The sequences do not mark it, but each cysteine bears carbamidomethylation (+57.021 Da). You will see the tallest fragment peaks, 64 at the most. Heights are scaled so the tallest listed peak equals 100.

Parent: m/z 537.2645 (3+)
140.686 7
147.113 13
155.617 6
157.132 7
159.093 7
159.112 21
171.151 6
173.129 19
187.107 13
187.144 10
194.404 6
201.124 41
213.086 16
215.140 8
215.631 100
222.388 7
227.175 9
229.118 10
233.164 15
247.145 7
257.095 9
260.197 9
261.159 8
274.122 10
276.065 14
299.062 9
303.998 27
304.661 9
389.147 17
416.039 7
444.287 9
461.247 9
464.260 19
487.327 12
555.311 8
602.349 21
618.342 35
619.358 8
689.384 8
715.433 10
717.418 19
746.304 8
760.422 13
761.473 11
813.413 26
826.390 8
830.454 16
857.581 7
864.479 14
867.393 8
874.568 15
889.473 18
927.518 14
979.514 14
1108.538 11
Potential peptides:
1. LCDLEDFVDDLKK: 0.99
Molecular formula: C70H112N16O25S
Explained intensity: 18%
Backbone bonds with an ion: 8 of 12
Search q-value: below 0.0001
From protein: KIAA1217 (KIAA1217, A0A3Q1N716)
Position in protein: 725-737
Protein's organism: Bos taurus
Labelled peaks:
140.686 7 unknown
147.113 13 y1
155.617 6 unknown
157.132 7 unknown
159.093 7 unknown
159.112 21 unknown
171.151 6 unknown
173.129 19 unknown
187.107 13 unknown
187.144 10 unknown
194.404 6 unknown
201.124 41 unknown
213.086 16 unknown
215.140 8 unknown
215.631 100 unknown
222.388 7 unknown
227.175 9 unknown
229.118 10 unknown
233.164 15 unknown
247.145 7 unknown
257.095 9 unknown
260.197 9 unknown
261.159 8 unknown
274.122 10 b2
276.065 14 unknown
299.062 9 unknown
303.998 27 unknown
304.661 9 unknown
389.147 17 b3
416.039 7 unknown
444.287 9 unknown
461.247 9 unknown
464.260 19 unknown
487.327 12 unknown
555.311 8 unknown
602.349 21 unknown
618.342 35 y5
619.358 8 unknown
689.384 8 unknown
715.433 10 unknown
717.418 19 y6
746.304 8 b6
760.422 13 unknown
761.473 11 unknown
813.413 26 unknown
826.390 8 unknown
830.454 16 unknown
857.581 7 unknown
864.479 14 y7
867.393 8 unknown
874.568 15 unknown
889.473 18 unknown
927.518 14 unknown
979.514 14 y8
1108.538 11 y9

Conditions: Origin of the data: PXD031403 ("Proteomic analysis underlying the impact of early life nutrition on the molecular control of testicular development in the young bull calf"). The specimen is from Bos taurus. Sample details: material: testes parenchyma. Digestion was done with trypsin. The instrument in this experiment was Q Exactive; ions were fragmented by HCD.